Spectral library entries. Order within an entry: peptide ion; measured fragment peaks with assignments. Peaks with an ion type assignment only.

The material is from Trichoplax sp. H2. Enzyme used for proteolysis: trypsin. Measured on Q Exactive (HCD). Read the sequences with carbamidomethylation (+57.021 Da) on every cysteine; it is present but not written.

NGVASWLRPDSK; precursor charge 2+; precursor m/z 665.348
  mz:129.10 ab:38 y1-H2O
  mz:130.09 ab:6 y1-NH3
  mz:144.08 ab:18 a2
  mz:147.11 ab:20 y1
  mz:159.08 ab:3 int AS
  mz:159.09 ab:4 imm. W
  mz:172.07 ab:100 b2
  mz:216.13 ab:5 y2-H2O
  mz:228.13 ab:52 int GVA
  mz:234.14 ab:68 y2
  mz:243.14 ab:12 a3
  mz:254.11 ab:22 b3-NH3
  mz:271.14 ab:97 b3
  mz:342.18 ab:12 b4
  mz:446.22 ab:20 y4
  mz:530.28 ab:12 y9^2
  mz:579.81 ab:4 y10^2
  mz:602.32 ab:17 y5
  mz:656.34 ab:4 precursor-H2O^2
  mz:656.83 ab:15 precursor-NH3^2
  mz:715.41 ab:16 y6
  mz:884.47 ab:13 b8
  mz:901.49 ab:22 y7
  mz:970.51 ab:4 y8-H2O
  mz:988.52 ab:46 y8
  mz:1059.56 ab:73 y9
  mz:1096.56 ab:23 b10
Assignment confidence: very strong

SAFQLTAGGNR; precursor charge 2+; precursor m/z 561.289
  mz:84.04 ab:14 imm. Q-NH3
  mz:86.10 ab:100 imm. L/I
  mz:87.06 ab:6 imm. N
  mz:101.07 ab:15 imm. Q
  mz:120.08 ab:98 imm. F
  mz:129.07 ab:2 int AG
  mz:131.08 ab:12 a2
  mz:155.08 ab:3 int TA-H2O
  mz:158.09 ab:3 y1-NH3
  mz:159.08 ab:14 b2
  mz:173.09 ab:8 int TA
  mz:175.12 ab:16 y1
  mz:187.14 ab:2 int LT-CO
  mz:191.12 ab:9 int AF-CO
  mz:197.13 ab:11 int LT-H2O
  mz:214.15 ab:2 int QL-CO
  mz:215.14 ab:26 int LT
  mz:219.11 ab:3 int AF
  mz:242.15 ab:3 int QL
  mz:276.13 ab:40 int FQ
  mz:288.13 ab:4 b3-H2O
  mz:306.14 ab:11 b3
  mz:399.71 ab:4 y8-H2O^2
  mz:403.20 ab:22 y4
  mz:434.20 ab:3 b4
  mz:474.24 ab:18 y5
  mz:575.29 ab:49 y6
  mz:688.37 ab:47 y7
  mz:759.37 ab:2 b8-NH3
  mz:799.41 ab:6 y8-NH3
  mz:816.43 ab:12 y8
Assignment confidence: very strong